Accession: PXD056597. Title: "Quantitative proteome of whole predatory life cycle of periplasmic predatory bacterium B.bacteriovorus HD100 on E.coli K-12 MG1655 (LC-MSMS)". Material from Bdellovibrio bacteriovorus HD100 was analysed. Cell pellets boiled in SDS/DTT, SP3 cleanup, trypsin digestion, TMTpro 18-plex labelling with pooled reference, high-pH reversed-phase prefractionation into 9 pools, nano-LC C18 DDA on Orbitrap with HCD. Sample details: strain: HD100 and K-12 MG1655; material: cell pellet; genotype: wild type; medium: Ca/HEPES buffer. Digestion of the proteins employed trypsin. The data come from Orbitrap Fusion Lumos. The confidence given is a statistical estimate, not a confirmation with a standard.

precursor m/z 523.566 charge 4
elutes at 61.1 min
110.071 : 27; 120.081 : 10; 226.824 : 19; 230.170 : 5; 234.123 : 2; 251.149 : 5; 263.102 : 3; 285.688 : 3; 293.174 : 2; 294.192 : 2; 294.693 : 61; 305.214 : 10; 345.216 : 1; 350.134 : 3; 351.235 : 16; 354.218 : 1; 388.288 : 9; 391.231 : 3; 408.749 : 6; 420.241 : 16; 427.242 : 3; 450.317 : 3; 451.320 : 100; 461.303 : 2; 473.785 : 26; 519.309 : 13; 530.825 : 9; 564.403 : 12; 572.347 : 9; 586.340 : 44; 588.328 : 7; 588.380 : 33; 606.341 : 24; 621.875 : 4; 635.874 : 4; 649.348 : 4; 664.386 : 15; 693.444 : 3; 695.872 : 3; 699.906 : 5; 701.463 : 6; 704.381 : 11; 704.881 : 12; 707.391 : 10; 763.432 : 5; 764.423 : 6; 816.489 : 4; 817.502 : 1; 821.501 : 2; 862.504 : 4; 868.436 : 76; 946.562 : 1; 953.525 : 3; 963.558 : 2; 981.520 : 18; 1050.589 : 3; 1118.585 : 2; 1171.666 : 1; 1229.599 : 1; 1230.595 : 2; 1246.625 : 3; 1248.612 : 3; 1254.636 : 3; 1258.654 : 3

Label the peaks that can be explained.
{"intact tag": 305.214, "b3++": 345.216, "y1": 451.320, "b6++": 473.785, "precursor-NH3++++": 519.309, "y2": 564.403, "b8++": 586.340, "b9++": 635.874, "b10++": 664.386, "y3": 693.444, "b11++": 699.906, "b12++": 764.423, "y5": 821.501, "b6": 946.562, "b8": 1171.666}

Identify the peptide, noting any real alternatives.
(tmtpro)-RIDTVGPQVGAELK(tmtpro) - near certain, 99%
Likely also present: (tmtpro)-DVSFDLHK(tmtpro) (3+), giving y2 588.380, b3 606.341, y3 701.463, y4 816.489, b5 868.436, y5 963.558, b6 981.520, y6 1050.589, b7 1118.585